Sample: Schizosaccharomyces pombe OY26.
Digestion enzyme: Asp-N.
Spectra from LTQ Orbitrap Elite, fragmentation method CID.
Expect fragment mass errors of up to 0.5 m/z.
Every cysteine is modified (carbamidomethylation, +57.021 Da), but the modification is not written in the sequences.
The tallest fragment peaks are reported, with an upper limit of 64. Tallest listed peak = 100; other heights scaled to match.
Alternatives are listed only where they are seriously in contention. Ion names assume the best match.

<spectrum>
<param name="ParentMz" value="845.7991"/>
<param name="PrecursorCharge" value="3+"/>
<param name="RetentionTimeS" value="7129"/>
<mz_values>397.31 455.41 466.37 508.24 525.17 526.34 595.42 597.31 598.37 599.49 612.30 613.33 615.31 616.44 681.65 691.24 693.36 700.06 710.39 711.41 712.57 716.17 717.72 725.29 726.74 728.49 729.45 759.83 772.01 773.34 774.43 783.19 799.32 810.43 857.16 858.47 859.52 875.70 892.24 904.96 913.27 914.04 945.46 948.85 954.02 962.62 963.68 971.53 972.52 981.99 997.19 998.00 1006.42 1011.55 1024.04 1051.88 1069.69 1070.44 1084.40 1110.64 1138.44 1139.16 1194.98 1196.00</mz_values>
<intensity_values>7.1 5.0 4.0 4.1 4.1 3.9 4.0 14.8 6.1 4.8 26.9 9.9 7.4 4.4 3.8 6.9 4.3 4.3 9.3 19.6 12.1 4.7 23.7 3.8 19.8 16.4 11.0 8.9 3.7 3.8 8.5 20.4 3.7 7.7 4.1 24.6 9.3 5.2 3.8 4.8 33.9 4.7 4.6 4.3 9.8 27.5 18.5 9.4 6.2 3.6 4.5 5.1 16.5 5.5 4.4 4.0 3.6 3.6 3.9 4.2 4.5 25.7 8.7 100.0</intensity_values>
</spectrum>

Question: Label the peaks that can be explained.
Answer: y3 +HLQ = 397.31; y4 +Q = 525.17; y5 +S = 612.30; y6 +V = 711.41; y7 +F = 858.47; y8 +L = 971.53; b4 = 455.41; b13++ = 726.74; b14++ +L = 783.19; b16++ +LF = 913.27; b17++ +V = 962.62; b18++ +S = 1006.42; b21++ +QHL = 1194.98; y4-NH3 = 508.24; y6-H2O = 693.36; b17-NH3++ or b17-H2O++ = 954.02; y5 13C = 613.33; y7 13C = 859.52; y8 13C = 972.52

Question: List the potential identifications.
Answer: DIILPQKENIDTALLFVSQHLQ - 99%